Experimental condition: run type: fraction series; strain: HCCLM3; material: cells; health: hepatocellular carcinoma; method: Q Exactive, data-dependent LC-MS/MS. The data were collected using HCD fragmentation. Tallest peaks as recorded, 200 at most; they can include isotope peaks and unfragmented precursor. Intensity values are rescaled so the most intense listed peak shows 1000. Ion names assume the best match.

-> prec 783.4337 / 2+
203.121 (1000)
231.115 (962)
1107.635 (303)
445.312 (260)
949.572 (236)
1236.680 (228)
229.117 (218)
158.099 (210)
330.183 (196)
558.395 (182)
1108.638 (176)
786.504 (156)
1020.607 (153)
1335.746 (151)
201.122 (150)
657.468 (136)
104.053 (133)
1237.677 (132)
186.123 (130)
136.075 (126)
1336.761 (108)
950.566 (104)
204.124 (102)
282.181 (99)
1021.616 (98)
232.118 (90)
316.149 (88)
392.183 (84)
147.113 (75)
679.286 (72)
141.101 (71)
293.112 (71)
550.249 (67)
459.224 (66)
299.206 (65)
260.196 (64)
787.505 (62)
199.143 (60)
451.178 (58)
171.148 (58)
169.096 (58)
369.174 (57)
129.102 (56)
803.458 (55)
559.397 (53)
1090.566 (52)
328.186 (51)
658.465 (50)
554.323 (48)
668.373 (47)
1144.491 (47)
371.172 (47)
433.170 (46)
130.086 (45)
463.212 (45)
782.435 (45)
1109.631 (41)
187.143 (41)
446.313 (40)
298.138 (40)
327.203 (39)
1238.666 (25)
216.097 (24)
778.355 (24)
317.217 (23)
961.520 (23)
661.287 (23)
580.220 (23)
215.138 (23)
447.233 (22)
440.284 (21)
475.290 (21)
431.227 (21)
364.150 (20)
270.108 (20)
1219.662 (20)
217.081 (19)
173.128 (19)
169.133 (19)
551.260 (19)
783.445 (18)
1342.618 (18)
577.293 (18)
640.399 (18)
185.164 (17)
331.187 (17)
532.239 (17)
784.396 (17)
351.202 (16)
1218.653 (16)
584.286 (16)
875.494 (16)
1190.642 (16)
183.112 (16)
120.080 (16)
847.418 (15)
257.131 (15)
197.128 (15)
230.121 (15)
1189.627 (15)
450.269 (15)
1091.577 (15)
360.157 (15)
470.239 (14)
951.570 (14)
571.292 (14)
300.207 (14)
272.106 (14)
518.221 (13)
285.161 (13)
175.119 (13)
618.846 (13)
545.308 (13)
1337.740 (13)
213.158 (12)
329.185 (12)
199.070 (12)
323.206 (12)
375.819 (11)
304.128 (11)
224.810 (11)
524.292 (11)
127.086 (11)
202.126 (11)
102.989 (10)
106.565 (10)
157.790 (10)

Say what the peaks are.
y3+ (317.22) | y4+ (445.31) | y5+ (558.40) | y6+ (657.47) | y7+ (786.50) | y8+ (949.57) | y8++ (475.29) | y9+ (1020.61) | y10+ (1107.64) | y10++ (554.32) | y11+ (1236.68) | y11++ (618.85) | y12+ (1335.75) | y12++ (668.37) | b2+ (231.12) | b3+ (330.18) | b4+ (459.22) | y2-H2O+ (186.12) | y3-H2O+ (299.21) | y11-NH3+ (1219.66) | a2+ (203.12) | a4+ (431.23) | int. VV-CO (171.15) | int. VI-CO (185.16) | int. ES-H2O (199.07) | int. VV (199.14) | int. VE-CO (201.12) | int. VI (213.16) | int. ES (217.08) | int. VE (229.12) | int. YE (293.11) | int. VES-H2O (298.14) | int. VES (316.15) | int. VVE (328.19) | int. AYE (364.15) | int. YEV (392.18) | int. ESAY (451.18) | imm(M) (104.05) | imm(Y) (136.08) | int. VE-CO isotope (202.13) | a2+ isotope (204.12) | int. VE isotope (230.12) | b2+ isotope (232.12) | y3-H2O+ isotope (300.21) | int. VVE isotope (329.19) | b3+ isotope (331.19) | y4+ isotope (446.31) | y5+ isotope (559.40) | y6+ isotope (658.47) | y7+ isotope (787.51) | y9+ isotope (1021.62) | y10+ isotope (1108.64) | y11+ isotope (1237.68)

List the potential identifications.
MVVESAYEVIKLKG
Conf.: 99%

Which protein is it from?
L-lactate dehydrogenase B chain (LDHB, P07195), residues 234 to 247.